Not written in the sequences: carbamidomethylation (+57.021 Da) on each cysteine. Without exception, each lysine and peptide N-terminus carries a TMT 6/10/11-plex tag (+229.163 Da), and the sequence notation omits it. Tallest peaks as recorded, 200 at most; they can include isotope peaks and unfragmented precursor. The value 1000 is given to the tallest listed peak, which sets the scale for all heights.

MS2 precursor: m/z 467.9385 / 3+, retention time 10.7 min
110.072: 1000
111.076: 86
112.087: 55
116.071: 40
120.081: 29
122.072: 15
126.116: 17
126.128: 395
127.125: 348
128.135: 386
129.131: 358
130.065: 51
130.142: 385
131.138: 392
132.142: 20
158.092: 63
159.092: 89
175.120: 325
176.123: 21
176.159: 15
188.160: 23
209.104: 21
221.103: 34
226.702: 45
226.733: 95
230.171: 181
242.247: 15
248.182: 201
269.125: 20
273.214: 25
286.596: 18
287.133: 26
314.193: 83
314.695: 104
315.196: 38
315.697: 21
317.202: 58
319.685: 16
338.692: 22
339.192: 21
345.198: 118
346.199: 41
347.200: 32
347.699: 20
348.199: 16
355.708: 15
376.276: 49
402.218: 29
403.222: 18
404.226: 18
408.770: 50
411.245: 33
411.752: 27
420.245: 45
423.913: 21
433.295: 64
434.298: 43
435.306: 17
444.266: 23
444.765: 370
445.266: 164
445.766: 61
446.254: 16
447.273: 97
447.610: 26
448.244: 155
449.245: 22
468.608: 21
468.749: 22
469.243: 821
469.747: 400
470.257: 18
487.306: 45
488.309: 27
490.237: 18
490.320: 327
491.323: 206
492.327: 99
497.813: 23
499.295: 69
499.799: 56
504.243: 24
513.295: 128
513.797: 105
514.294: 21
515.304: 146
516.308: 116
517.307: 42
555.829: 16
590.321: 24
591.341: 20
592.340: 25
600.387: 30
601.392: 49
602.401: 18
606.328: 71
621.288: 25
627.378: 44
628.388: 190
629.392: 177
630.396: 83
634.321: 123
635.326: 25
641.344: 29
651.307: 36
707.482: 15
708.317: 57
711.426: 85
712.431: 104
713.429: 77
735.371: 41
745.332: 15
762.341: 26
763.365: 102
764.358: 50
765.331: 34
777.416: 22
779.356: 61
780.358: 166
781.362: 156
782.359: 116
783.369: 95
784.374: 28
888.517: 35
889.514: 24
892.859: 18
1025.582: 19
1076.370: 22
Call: N[+0.9840]GLLM[+15.9949]HGGK - 90%
Modified residues: deamidation on N1 and oxidation on M5
Chemical formula: C55[13C]8H106N14[15N]2O17S
Precursor error: +6.1 ppm
Intensity explained: 44%
Backbone bonds with an ion: 8 of 8
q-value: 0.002
Order not shown by the fragments: none
Fragment ions: 376.276 y1 +K, 433.295 y2 +G, 490.320 y3 +G, 627.378 y4 +H, 314.193 y4(2+), 345.198 b1 +N[+0.9840], 402.218 b2 +G, 515.304 b3 +L, 628.388 b4 +L, 711.426 b5-CH4SO, 317.202 a1, 487.306 a3, 600.387 a4, 110.072 imm(H), 230.171 whole tag, 126.116 reporter ion, 126.128 reporter ion, 127.125 reporter ion, 128.135 reporter ion, 129.131 reporter ion, 130.142 reporter ion, 131.138 reporter ion, 111.076 imm(H) iso1, 132.142 reporter ion iso1, 346.199 b1 iso1, 488.309 a3 iso1, 491.323 y3 iso1, 492.327 y3 iso2

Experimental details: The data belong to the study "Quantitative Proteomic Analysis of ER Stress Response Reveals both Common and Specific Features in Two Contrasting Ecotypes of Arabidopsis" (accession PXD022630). The sample comes from Arabidopsis thaliana. Recorded for this sample: material: whole seedlings. Proteins were subjected to digestion with trypsin. Mass spectrometer: Q Exactive. Fragmentation method: HCD.